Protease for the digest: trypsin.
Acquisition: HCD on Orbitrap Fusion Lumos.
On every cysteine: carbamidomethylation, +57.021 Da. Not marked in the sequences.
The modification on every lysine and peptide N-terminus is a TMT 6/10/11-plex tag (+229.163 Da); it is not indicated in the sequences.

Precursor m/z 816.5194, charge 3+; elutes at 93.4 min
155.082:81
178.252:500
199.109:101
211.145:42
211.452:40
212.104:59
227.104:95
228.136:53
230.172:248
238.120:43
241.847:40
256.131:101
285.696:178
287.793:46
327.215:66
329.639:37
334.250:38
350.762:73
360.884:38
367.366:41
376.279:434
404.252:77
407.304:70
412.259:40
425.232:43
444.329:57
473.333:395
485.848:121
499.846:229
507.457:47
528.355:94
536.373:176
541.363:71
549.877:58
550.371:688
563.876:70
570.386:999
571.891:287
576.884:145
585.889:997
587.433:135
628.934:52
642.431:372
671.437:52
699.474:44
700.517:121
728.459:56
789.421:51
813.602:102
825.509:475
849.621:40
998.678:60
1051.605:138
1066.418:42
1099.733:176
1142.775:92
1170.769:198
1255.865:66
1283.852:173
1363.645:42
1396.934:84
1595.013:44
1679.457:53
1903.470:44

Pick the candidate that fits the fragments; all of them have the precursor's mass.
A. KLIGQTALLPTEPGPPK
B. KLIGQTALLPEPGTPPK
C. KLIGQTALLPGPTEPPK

B fits best. Totals of matched b and y ions: 20 for A, 22 for B and 19 for C.

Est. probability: 99%
Fragment ions: 376.279 -> y1+ +K, 473.333 -> y2+ +P, 570.386 -> y3+ +P, 285.696 -> y3++, 671.437 -> y4+ +T, 728.459 -> y5+ +G, 825.509 -> y6+ +P, 1051.605 -> y8+ +PE, 587.433 -> b1+ +K, 700.517 -> b2+ +L, 350.762 -> b2++, 813.602 -> b3+ +I, 407.304 -> b3++, 998.678 -> b5+ +GQ, 499.846 -> b5++, 1099.733 -> b6+ +T, 550.371 -> b6++, 1170.769 -> b7+ +A, 585.889 -> b7++, 1283.852 -> b8+ +L, 642.431 -> b8++, 1396.934 -> b9+ +L, 327.215 -> y4-H2O++, 404.252 -> y6-H2O++, 541.363 -> b6-H2O++, 576.884 -> b7-H2O++, 1142.775 -> a7+, 1255.865 -> a8+, 155.082 -> internal-PG, 199.109 -> internal-TP, 211.145 -> internal-LP, 227.104 -> internal-PE, 238.120 -> internal-PGT-H2O, 256.131 -> internal-PGT, 412.259 -> internal-LIGQ, 230.172 -> intact tag